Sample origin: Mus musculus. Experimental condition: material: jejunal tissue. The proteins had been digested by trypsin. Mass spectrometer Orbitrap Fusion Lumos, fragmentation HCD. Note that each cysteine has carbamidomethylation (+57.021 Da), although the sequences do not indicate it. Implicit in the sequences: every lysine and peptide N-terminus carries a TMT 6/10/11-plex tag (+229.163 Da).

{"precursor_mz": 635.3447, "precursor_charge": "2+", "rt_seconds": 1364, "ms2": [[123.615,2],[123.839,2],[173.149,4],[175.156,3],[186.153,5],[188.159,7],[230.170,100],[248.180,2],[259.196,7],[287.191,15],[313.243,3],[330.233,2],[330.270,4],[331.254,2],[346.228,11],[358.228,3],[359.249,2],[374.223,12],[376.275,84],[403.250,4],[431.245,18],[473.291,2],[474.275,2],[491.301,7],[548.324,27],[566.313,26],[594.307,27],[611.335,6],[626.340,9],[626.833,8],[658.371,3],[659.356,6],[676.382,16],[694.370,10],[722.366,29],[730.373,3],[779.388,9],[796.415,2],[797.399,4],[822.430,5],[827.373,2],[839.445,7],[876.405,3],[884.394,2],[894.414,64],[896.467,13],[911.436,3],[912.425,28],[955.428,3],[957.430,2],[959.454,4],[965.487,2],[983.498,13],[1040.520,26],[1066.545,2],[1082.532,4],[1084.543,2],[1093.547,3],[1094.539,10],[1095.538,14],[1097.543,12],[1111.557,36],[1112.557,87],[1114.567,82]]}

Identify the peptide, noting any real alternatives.
GSGYQGDK [99%]

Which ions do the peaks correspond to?
tag ion (230.170), a1 (259.196), b1 (287.191), a2 (346.228), y1-17 (359.249), b2 (374.223), y1 (376.275), a3 (403.250), b3 (431.245), y2-18 (473.291), y2-17 (474.275), y2 (491.301), y3 (548.324), a4 (566.313), b4 (594.307), p-18^2 (626.340), p-17^2 (626.833), y4-18 (658.371), y4-17 (659.356), y4 (676.382), a5 (694.370), b5 (722.366), b6 (779.388), y5 (839.445), b7-18 (876.405), b7 (894.414), y6 (896.467), y7-18 (965.487), y7 (983.498)

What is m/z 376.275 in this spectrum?
The signal at m/z 376.275 corresponds to y1, namely the last residue (K), charge 1+.

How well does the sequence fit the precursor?
theoretical_mz=635.3456; error=-1.4 ppm.